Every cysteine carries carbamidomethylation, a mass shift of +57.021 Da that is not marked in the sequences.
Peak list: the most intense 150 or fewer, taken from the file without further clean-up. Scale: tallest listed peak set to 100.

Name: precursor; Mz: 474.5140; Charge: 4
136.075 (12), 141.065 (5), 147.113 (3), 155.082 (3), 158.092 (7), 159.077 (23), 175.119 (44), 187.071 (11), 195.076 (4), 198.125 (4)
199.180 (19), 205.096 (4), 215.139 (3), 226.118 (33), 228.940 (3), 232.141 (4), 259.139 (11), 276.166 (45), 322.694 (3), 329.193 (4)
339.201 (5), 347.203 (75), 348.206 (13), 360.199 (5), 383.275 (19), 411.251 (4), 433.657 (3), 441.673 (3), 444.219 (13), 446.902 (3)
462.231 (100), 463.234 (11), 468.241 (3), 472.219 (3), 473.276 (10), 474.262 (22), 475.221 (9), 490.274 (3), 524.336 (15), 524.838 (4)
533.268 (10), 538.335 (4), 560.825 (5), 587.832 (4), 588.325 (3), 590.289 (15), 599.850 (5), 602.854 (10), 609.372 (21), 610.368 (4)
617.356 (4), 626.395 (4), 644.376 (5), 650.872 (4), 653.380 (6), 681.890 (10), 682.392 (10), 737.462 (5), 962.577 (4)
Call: LIRPEKPQIETGADATR (99%)
Modifications: none; Elemental formula: C81H139N25O27; Calculated mass: 1894.0272 Da; Mass error: -0.2 ppm; Explained intensity: 77%; Backbone bonds with an ion: 12 of 16; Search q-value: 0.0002; From protein: DNA-directed RNA polymerase subunit alpha (rpoA, B8H4F8); Neutral mass: 1894.027 Da
Marked peaks: 141.065: internal TG-H2O, 158.092: y1-NH3, 159.077: internal TG, 175.119: y1, 187.071: internal AD, 198.125: internal PQ-CO, 199.180: a2, 226.118: internal PQ, 259.139: y2-NH3, 276.166: y2, 329.193: y3-H2O, 339.201: internal PQI, 347.203: y3, 348.206: y3 isotope, 383.275: b3, 444.219: y4-H2O, 462.231: y4, 463.234: y4 isotope, 533.268: y5, 538.335: b9++, 590.289: y6, 602.854: b10++, 609.372: b5, 644.376: b11-H2O++, 653.380: b11++, 681.890: b12++, 682.392: b12++ isotope, 737.462: b6, 962.577: b8

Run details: The sample comes from Caulobacter vibrioides. The sample: strain: NA1000 derivative; material: cells; extract: anti-FLAG co-immunoprecipitation after formaldehyde crosslinking. Peptides were produced with trypsin as the protease. Mass spectrometer: Q Exactive Plus. Fragmentation method: HCD.